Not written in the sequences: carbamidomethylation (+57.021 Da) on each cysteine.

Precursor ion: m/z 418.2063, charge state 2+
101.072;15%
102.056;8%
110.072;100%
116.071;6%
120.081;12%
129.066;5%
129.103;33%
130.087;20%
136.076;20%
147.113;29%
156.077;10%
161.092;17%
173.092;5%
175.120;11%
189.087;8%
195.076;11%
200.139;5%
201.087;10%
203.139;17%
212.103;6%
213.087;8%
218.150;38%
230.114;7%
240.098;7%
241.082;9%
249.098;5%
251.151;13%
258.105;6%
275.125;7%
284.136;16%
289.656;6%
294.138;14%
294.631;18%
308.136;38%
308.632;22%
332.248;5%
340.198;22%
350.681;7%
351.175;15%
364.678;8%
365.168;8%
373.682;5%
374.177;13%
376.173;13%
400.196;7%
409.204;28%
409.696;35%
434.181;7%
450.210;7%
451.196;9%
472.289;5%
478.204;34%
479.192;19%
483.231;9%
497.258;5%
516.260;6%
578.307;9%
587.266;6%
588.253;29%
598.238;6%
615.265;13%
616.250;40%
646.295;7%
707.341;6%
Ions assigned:
ion	m/z
y2	203.139
y3	340.198
y5	578.307
y5++	289.656
y6	707.341
b2	258.105
b6++	373.682
b2-H2O	240.098
b2-NH3	241.082
b4-H2O	478.204
b4-NH3	479.192
b5-H2O	615.265
b5-NH3	616.250
b5-H2O++	308.136
b6-H2O++	364.678
b6-NH3++	365.168
a1	101.072
a2	230.114
precursor-H2O++	409.204
precursor-NH3++	409.696
HL internal	251.151
HH internal	275.125
THH internal	376.173
imm(E)	102.056
imm(H)	110.072
Top candidate: QETHHLA - 0.95
PTMs: none
Molecular formula: C35H54N12O12
Calculated mass: 834.3984 Da
Error: -0.4 ppm
Intensity explained: 50%
Bonds covered: 5 of 6
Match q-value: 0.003
Protein: Hydroxymethylglutaryl-CoA synthase, cytoplasmic (HMGCS1, P23228)
Location: 432-438

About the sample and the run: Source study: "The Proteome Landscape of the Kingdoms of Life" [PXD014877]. Recorded for this sample: organism: Gallus gallus; fraction: high-pH fraction 7. The digesting enzyme was trypsin. Mass spectrometer: Q Exactive. Fragmentation method: HCD.